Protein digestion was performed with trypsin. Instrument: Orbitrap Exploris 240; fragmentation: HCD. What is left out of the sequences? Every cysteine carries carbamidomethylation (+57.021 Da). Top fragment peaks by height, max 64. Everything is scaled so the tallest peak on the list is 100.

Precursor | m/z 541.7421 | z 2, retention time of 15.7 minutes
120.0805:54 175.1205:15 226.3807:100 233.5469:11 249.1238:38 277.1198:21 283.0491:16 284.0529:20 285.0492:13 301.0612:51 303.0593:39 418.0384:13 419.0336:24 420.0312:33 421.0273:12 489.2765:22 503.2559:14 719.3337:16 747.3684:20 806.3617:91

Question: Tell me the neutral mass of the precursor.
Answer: 1081.470 Da, i.e. (m/z − 1.00728) × 2.

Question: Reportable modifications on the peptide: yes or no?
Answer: The answer is no.

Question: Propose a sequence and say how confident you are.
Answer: {"FESSEEQAR": 0.99}

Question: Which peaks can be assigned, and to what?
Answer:
ion	m/z
imm F	120.08
y1	175.12
a2	249.12
b2	277.12
y4	503.26
y6	719.33
y7	806.36

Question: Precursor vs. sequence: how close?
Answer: Theoretical m/z 541.7411; mass error +1.9 ppm.